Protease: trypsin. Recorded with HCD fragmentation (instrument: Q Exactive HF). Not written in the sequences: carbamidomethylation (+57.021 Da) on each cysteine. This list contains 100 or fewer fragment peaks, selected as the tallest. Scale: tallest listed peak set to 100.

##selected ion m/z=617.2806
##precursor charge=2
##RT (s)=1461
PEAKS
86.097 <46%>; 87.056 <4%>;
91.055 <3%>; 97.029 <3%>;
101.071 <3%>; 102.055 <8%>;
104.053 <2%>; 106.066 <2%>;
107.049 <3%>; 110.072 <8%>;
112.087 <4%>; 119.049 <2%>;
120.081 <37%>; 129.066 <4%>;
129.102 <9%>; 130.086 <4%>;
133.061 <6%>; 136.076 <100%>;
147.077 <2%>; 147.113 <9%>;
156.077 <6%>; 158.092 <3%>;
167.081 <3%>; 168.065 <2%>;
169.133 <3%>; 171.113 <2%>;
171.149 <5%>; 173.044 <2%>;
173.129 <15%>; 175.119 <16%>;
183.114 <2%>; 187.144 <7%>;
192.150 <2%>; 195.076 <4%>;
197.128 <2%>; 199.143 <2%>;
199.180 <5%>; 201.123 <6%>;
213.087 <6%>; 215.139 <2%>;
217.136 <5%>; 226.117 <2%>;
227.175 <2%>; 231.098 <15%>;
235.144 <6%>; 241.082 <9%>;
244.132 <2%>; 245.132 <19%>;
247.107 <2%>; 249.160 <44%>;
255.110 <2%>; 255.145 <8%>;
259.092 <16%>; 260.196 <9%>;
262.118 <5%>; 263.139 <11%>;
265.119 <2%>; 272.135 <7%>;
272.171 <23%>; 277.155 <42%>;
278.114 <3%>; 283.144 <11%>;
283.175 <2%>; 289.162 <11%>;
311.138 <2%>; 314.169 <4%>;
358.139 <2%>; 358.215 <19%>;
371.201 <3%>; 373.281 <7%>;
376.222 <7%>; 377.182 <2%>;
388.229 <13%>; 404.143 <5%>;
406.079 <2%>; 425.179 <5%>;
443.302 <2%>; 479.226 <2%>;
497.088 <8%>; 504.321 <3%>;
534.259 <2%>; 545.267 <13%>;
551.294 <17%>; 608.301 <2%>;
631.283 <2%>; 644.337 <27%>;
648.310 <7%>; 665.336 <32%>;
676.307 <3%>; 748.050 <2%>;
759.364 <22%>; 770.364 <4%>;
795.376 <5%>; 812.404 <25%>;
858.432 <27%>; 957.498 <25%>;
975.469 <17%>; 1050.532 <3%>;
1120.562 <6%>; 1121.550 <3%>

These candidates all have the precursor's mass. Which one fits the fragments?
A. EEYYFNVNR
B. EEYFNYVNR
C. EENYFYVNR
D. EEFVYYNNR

EEYFNYVNR (B).

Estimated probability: 0.99
Annotated peaks:
Imm-N	87.056
a1	102.055
Imm-R-NH3	112.087
Imm-F	120.081
Imm-Y	136.076
y1-NH3	158.092
y1	175.119
a2	231.098
b2-H2O	241.082
b2	259.092
y2-NH3	272.135
y2	289.162
y3-NH3	371.201
internal NYV	377.182
y3	388.229
b3-H2O	404.143
internal YFN	425.179
y4	551.294
y5-NH3	648.310
y5	665.336
y6-NH3	795.376
y6	812.404
y7	975.469